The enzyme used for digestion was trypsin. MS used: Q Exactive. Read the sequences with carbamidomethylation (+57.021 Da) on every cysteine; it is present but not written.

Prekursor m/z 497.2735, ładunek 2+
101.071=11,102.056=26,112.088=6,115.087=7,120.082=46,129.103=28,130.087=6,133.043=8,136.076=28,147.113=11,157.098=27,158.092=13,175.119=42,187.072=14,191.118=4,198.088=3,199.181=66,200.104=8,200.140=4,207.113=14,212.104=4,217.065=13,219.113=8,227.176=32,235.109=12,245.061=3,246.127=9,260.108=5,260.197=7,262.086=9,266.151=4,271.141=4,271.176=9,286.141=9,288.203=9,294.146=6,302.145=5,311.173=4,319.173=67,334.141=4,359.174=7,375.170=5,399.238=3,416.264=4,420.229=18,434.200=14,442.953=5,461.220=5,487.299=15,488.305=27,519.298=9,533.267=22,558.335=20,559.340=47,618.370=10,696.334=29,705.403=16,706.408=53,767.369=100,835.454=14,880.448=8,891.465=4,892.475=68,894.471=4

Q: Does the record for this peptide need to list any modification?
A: The answer is no.

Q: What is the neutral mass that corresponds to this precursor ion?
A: The value is 992.532 Da, the product of (m/z − 1.00728) and 2.

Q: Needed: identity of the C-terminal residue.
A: Arginine (R).

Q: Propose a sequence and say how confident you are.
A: LLAYVDSGR
Reliability: confident, 99%

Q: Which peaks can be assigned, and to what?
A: 767.369 y7+ | 319.173 y3+ | 199.181 a2+ | 175.119 y1+ | 227.176 b2+ | 696.334 y6+ | 136.076 imm Y | 533.267 y5+ | 434.200 y4+ | 158.092 y1-NH3+ | 880.448 y8+ | 112.088 imm R-NH3 | 302.145 y3-NH3+
Probably mixed in: VGEFAAQIR (2+), giving 157.098 b2+ | 286.141 b3+ | 288.203 y2+ | 416.264 y3+ | 487.299 y4+ | 558.335 y5+ | 705.403 y6+ | 891.465 y8+